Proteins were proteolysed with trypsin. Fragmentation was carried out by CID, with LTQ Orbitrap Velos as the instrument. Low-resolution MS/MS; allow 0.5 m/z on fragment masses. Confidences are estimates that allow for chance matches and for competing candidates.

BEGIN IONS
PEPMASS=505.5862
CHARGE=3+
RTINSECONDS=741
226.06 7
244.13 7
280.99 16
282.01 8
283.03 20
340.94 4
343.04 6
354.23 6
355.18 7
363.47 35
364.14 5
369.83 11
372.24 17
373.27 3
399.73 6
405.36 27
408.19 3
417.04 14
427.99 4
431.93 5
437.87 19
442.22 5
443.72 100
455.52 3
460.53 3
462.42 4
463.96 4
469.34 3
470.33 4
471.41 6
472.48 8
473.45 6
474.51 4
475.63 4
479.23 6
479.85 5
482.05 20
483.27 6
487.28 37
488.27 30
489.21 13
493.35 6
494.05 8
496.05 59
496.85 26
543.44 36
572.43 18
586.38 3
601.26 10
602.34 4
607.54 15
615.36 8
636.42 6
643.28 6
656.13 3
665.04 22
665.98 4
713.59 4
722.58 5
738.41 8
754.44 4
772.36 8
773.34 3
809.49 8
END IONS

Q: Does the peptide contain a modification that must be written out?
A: No, none.

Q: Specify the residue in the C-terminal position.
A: That is lysine (K).

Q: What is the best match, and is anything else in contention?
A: ADDKAAAEQKDQPK 0.99

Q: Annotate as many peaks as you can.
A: 372.24 y3 | 487.28 y4 | 615.36 y5 | 472.48 y8++ | 543.44 y10++ | 607.54 y11++ | 405.36 y11+++ | 665.04 y12++ | 443.72 y12+++ | 482.05 y13+++ | 643.28 b7 | 772.36 b8 | 354.23 y3-H2O | 355.18 y3-NH3 | 572.43 b11++ or b6 | 373.27 y3 M+1 | 773.34 b8 M+1

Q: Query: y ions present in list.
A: y3, y4, y5, y8, y10, y11, y12 and y13.